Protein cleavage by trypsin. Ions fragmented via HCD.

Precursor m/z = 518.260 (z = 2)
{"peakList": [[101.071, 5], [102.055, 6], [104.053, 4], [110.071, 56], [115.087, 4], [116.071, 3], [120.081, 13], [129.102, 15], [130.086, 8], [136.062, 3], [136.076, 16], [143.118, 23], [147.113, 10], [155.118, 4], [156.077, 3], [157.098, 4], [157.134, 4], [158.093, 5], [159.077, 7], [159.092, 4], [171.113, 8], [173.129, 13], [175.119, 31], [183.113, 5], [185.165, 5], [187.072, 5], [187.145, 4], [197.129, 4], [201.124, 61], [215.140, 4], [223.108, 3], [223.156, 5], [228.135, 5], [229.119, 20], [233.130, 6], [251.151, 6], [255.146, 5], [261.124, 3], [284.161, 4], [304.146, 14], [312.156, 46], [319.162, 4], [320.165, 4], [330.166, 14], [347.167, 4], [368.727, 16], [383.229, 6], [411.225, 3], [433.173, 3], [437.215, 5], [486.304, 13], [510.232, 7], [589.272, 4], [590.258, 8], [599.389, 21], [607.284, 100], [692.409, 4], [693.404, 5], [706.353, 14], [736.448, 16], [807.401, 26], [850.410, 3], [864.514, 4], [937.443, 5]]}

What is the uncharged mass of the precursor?
The expression (m/z − 1.00728) × 2 evaluates to 1034.505 Da.

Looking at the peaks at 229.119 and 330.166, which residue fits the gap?
Difference 101.047, in line with threonine (T) (residue mass 101.048).

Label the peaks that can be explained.
175.119 y1, 347.167 y3, 510.232 y4, 607.284 y5, 304.146 y5++, 706.353 y6, 807.401 y7, 229.119 b2, 330.166 b3, 158.093 y1-NH3, 589.272 y5-H2O, 590.258 y5-NH3, 312.156 b3-H2O, 411.225 b4-H2O, 201.124 a2, 187.145 int. LT-CO, 197.129 int. VP, 215.140 int. LT, 233.130 int. PY-CO, 261.124 int. PY, 433.173 int. PYGD, 136.076 immonium Y

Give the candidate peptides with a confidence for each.
DLTVPYGDR
ID confidence: 99%